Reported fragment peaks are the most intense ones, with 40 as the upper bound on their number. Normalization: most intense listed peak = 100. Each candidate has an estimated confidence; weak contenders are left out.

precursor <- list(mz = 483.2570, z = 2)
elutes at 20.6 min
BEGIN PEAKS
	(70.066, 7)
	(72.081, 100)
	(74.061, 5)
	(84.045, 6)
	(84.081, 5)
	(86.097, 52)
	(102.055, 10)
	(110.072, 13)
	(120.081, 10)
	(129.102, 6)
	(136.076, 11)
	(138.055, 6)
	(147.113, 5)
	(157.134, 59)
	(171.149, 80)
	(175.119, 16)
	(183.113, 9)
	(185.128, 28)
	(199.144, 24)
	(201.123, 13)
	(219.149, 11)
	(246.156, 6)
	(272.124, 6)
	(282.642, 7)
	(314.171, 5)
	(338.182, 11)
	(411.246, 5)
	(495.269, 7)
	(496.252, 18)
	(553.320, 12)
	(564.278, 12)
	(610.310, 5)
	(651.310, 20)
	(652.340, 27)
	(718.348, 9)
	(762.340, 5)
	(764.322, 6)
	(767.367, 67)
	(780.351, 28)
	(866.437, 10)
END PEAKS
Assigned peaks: 175.119 y1, 496.252 y4, 652.340 y6, 767.367 y7, 866.437 y8, 199.144 b2, 314.171 b3, 171.149 a2, 272.124 internal VN(+0.98)G, 72.081 imm(V), 136.076 imm(Y)
Assignment: VVN(+0.98)GVAYSR
Posterior probability: 0.99
Mods: deamidation on N3
Molecular formula: C42H68N12O14
Monoisotopic mass: 964.4978 Da
Precursor mass error: +1.7 ppm
Bonds covered: 5 of 8
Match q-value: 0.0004
Protein's organism: Paracoccus denitrificans
Measured neutral mass: 964.499 Da
Residues the ladder does not order: G4-V5, A6-S8

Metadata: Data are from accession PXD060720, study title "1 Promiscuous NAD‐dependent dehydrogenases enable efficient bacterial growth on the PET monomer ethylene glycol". The material is from Paracoccus denitrificans SD1. Sample details: material: cells. Enzyme: trypsin. Fragment spectra were generated by HCD and measured on Orbitrap Exploris 480.